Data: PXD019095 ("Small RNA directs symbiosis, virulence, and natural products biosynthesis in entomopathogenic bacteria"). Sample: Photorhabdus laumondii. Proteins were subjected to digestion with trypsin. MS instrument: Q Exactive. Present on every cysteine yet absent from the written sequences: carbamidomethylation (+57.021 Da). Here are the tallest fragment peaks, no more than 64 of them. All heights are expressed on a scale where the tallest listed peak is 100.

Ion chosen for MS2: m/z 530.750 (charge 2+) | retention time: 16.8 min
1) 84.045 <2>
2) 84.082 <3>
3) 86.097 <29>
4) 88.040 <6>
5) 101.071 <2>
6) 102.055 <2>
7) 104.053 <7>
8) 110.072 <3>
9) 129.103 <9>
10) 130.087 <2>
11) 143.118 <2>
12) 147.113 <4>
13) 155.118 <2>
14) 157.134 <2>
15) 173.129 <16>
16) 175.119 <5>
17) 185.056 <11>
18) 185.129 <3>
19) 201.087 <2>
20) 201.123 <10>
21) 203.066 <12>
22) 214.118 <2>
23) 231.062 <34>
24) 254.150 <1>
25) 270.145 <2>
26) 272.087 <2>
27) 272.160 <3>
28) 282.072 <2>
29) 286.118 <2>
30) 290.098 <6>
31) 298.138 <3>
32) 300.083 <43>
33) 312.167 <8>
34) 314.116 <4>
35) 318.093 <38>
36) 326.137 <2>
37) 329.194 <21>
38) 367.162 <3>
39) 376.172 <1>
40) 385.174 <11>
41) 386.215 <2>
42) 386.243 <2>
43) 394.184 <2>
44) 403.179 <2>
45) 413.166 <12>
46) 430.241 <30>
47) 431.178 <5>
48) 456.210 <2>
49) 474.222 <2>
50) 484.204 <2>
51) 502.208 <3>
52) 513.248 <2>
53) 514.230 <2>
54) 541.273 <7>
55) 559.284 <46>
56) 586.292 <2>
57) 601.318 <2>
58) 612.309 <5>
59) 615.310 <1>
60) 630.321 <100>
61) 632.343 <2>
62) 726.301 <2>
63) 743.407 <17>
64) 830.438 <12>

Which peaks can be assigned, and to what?
y1 +R = 175.119; y3 +PG = 329.194; y4 +T = 430.241; y5 +E = 559.284; y6 +A = 630.321; y7 +L = 743.407; y8 +S = 830.438; b2 +DD = 231.062; b3 +S = 318.093; b4 +L = 431.178; y3-NH3 = 312.167; y5-H2O = 541.273; y6-H2O = 612.309; b3-H2O = 300.083; b4-H2O = 413.166; b5-H2O = 484.204; a1 = 88.040; a2 = 203.066; a3 = 290.098; a4 = 403.179; int. LA-CO = 157.134; int. SL-CO = 173.129; int. LA = 185.129; int. AE = 201.087; int. SL = 201.123; int. SLA-H2O = 254.150; int. SLA = 272.160; int. ETPG = 385.174; imm. E-H2O = 84.045; imm. L/I = 86.097; imm. E = 102.055

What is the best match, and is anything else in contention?
DDSLAETPGR (0.99)

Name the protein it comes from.
GTP cyclohydrolase 1 (folE, Q7N6K7), residues 55 to 64.

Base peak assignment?
The annotation at m/z 630.321 is y6, which stands for the last 6 residues (AETPGR), charge 1+.